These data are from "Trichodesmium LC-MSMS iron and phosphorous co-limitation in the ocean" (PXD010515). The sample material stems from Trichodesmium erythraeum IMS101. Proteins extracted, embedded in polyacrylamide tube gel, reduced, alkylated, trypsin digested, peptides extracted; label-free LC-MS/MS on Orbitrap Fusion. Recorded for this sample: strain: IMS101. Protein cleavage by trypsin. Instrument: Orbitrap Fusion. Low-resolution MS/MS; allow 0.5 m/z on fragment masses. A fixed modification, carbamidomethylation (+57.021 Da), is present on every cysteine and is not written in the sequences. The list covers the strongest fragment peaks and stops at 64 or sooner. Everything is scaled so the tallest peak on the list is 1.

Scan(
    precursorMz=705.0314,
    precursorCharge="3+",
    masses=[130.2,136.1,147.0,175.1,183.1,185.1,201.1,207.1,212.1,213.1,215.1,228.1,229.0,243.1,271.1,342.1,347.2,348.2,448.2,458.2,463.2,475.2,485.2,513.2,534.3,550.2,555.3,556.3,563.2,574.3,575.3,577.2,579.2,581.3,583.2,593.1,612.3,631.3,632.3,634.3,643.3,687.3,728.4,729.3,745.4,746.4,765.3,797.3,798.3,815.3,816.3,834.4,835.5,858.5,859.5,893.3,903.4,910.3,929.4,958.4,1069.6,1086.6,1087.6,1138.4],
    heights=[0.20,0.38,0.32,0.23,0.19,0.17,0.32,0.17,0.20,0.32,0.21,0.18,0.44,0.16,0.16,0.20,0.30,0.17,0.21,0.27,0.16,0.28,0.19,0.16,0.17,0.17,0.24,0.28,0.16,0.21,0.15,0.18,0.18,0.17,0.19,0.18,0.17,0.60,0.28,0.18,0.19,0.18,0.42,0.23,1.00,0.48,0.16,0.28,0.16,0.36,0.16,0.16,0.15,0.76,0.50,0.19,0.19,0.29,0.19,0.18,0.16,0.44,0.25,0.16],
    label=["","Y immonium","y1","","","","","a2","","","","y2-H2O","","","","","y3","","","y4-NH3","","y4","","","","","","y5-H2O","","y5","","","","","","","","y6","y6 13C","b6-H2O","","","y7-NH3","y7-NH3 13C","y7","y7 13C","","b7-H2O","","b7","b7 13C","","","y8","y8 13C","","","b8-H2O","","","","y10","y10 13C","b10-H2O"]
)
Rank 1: YADSQSYLVEVLNGVQTVK - 0.99
Modified residues: none
Elemental formula: C94H149N23O32
Calculated mass: 2112.0739 Da
Precursor error: -0.7 ppm
Matched intensity: 54%
Backbone bonds with an ion: 9 of 18